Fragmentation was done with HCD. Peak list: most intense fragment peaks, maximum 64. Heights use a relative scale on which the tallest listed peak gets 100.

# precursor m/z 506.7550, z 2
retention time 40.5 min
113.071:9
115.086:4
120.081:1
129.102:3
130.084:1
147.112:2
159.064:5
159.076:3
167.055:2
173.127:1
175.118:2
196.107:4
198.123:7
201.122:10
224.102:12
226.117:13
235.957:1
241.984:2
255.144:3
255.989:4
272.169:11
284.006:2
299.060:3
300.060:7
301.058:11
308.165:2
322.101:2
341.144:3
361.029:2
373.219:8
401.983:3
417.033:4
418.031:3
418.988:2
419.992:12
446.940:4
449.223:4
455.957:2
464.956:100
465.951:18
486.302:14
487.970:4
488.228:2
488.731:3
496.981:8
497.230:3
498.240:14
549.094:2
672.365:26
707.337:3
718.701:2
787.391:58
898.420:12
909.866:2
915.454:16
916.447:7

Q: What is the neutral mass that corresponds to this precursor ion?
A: The m/z less the proton mass (1.00728), all multiplied by 2, is 1011.495 Da.

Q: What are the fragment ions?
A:
175.12,y1+
272.17,y2+
373.22,y3+
486.30,y4+
672.37,y6+
787.39,y7+
915.45,y8+
226.12,b2+
341.14,b3+
255.14,y2-NH3+
898.42,y8-NH3+
449.22,y8-H2O++
198.12,a2+
498.24,precursor-NH3++

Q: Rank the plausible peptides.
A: PQDGELTPR (confidence 0.99)

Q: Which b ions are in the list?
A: b2 and b3.

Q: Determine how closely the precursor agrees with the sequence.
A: The error is -3.0 ppm relative to the theoretical m/z of 506.7565.

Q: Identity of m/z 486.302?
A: m/z 486.302 represents y4+, namely the last 4 residues (LTPR), charge 1+.